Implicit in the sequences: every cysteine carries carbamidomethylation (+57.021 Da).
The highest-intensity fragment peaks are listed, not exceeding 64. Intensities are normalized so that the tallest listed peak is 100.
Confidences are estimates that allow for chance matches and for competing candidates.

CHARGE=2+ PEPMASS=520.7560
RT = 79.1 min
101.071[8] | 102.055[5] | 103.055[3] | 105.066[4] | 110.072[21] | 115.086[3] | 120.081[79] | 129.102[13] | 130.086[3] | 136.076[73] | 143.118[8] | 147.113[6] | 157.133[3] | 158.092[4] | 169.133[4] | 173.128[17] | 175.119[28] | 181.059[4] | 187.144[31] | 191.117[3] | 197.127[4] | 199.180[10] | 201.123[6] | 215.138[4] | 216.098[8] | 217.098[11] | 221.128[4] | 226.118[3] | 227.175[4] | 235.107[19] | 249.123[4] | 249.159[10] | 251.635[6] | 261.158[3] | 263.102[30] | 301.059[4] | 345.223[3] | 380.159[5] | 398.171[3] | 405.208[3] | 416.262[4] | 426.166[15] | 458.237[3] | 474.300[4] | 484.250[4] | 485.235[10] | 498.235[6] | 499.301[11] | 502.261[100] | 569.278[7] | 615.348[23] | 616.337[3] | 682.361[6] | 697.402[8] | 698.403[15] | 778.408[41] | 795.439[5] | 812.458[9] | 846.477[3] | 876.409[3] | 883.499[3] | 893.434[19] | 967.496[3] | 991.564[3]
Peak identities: 102.055 -> imm E | 120.081 -> imm F | 136.076 -> imm Y | 158.092 -> y1-NH3 | 175.119 -> y1 | 235.107 -> a2 | 251.635 -> y4++ | 263.102 -> b2 | 398.171 -> a3 | 405.208 -> y3 | 426.166 -> b3 | 484.250 -> y4-H2O | 485.235 -> y4-NH3 | 502.261 -> y4 | 615.348 -> y5 | 778.408 -> y6 | 876.409 -> y7-NH3 | 893.434 -> y7
Likeliest peptide: FDYLPTER
ID confidence: secure, 99%
Also possible: n/a
Chemical formula: C48H69N11O15; Calculated monoisotopic mass: 1039.4975 Da; Error: -0.0 ppm; Intensity explained: 60%; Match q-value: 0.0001; From protein: Fer-1-like protein 4 (Fer1l4, A3KGK3); Species: Mus musculus; Residues whose order the peaks leave open: T6-E7

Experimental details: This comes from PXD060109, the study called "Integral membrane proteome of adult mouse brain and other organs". Species of origin: Mus musculus. Sample details: genotype: wild type; material: bladder; extract: integral membrane fraction (carbonate-extracted); time: adult. The protein sample was treated with trypsin for digestion.